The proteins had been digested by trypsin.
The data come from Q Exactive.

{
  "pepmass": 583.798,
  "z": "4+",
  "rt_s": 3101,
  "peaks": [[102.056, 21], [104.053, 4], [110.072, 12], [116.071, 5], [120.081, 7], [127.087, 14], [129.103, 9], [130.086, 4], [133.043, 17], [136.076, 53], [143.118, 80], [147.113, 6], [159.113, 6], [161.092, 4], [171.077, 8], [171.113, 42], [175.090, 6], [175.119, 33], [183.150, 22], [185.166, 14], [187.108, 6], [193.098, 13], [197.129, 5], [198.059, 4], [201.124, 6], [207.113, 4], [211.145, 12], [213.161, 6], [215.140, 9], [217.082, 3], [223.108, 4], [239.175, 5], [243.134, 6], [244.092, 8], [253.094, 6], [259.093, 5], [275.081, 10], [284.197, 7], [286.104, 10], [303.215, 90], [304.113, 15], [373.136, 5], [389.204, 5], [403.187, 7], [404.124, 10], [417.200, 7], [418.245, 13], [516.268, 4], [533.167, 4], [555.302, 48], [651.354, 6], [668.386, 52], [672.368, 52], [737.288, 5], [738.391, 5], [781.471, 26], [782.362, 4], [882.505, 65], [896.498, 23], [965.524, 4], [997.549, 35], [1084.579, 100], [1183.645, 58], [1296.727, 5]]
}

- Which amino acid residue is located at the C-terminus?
  Arginine [R].

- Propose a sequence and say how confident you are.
  GILGYC[Carbamidomethyl]NEEIVSTDIIHDKR
Conf.: near certain, 99%
Also possible: n/a

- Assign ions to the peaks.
  175.12: y(1)+; 303.22: y(2)+; 418.25: y(3)+; 555.30: y(4)+; 668.39: y(5)+; 781.47: y(6)+; 896.50: y(7)+; 997.55: y(8)+; 1084.58: y(9)+; 1183.65: y(10)+; 1296.73: y(11)+; 171.11: b(2)+; 284.20: b(3)+; 651.35: y(5)-NH3+; 143.12: a(2)+; 159.11: internal VS-CO; 185.17: internal IV-CO; 187.11: internal VS; 213.16: internal IV; 215.14: internal EI-CO; 217.08: internal TD; 243.13: internal EI; 244.09: internal NE; 253.09: internal HD; 259.09: internal EE; 275.08: internal C[Carbamidomethyl]N; 286.10: internal STD-H2O; 304.11: internal STD; 373.14: internal NEE; 403.19: internal VSTD; 404.12: internal C[Carbamidomethyl]NE; 417.20: internal STDI; 533.17: internal C[Carbamidomethyl]NEE; 102.06: E immonium; 110.07: H immonium; 133.04: C(cam) immonium; 136.08: Y immonium

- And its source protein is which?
  Glyceraldehyde-3-phosphate dehydrogenase (HMPREF9195_01187, A0AA87NQA6, Treponema medium), residues 284 to 303.